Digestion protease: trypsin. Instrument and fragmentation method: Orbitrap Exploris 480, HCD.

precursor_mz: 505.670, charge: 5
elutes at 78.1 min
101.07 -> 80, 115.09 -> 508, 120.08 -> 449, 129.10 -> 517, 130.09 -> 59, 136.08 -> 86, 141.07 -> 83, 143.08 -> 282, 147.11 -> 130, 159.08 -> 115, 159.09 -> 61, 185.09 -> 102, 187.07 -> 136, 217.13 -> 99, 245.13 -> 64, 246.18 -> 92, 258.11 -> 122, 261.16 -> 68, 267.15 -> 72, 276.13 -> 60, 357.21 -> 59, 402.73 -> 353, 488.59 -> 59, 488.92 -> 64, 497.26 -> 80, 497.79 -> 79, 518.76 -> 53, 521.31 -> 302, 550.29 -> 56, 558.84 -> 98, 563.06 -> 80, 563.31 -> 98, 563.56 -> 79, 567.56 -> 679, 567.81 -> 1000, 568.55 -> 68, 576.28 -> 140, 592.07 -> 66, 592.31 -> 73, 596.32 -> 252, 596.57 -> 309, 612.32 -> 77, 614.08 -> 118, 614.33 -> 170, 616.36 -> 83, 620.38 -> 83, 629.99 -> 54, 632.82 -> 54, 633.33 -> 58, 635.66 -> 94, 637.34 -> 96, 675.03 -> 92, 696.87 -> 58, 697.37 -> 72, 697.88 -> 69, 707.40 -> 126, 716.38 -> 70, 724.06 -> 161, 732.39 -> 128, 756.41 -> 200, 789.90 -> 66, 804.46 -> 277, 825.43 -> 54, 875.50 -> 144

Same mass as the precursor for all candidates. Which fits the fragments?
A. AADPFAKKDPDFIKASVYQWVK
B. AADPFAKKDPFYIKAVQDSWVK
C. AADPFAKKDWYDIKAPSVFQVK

Best fit: C
Matched fragment ions of the b and y series: 7 for A, 8 for B and 17 for C.

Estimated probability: 99%
Labelled peaks:
147.11	y1
246.18	y2
521.31	y4
261.16	y4^2
707.40	y6
804.46	y7
402.73	y7^2
875.50	y8
558.84	y10^2
616.36	y11^2
697.88	y12^2
675.03	y17^3
724.06	y18^3
756.41	y19^3
143.08	b2
258.11	b3
635.66	b17^3
129.10	y1-H2O
130.09	y1-NH3
357.21	y3-NH3
115.09	a2
159.08	AD-CO internal
185.09	PS internal
187.07	AD internal
217.13	PF-CO internal
245.13	PF internal
276.13	FQ internal
101.07	imm Q
120.08	imm F
136.08	imm Y
159.09	imm W